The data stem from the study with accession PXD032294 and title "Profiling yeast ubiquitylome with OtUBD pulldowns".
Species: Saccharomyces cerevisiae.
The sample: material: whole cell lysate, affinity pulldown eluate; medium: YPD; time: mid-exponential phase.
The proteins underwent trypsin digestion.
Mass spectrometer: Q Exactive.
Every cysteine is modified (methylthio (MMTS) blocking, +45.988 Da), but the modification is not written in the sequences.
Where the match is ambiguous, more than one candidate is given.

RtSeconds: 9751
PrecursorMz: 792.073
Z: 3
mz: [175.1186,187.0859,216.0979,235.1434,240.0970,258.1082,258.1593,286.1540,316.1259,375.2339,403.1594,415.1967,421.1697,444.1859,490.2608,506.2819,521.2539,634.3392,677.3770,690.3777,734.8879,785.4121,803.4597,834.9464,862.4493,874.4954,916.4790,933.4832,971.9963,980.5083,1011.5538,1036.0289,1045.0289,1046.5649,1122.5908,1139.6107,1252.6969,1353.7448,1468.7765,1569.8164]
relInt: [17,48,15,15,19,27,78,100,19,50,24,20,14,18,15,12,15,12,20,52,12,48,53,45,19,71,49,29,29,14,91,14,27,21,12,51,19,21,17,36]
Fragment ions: 175.12 -> y1, 240.10 -> internal-EQ-H2O, 258.11 -> internal-EQ, 258.16 -> a2, 286.15 -> b2, 316.13 -> internal-WE, 375.23 -> y3, 403.16 -> internal-EQY-H2O, 415.20 -> b3, 421.17 -> internal-EQY, 444.19 -> internal-WEQ, 490.26 -> y4, 506.28 -> y9++, 677.38 -> y12++, 690.38 -> y6, 734.89 -> y13++, 785.41 -> y14++, 803.46 -> y7, 834.95 -> y15++, 874.50 -> y8, 916.48 -> y16++, 972.00 -> y17-NH3++, 980.51 -> y17++, 1011.55 -> y9, 1036.03 -> y18-H2O++, 1045.03 -> y18++, 1122.59 -> y10-NH3, 1139.61 -> y10, 1252.70 -> y11, 1353.74 -> y12, 1468.78 -> y13, 1569.82 -> y14
Hits:
* VWEQYVTDTLQHALSLDSLR, probability 0.99
PTMs: none; Share of listed intensity explained: 86%; Cleavages seen: 16 of 19; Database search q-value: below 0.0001; Protein match: Aminopeptidase 2, mitochondrial (APE2, P32454); Organism: Saccharomyces cerevisiae; Observed mass: 2373.197 Da; Stretches of unproven order: V1-W2, S15-L16, S18-L19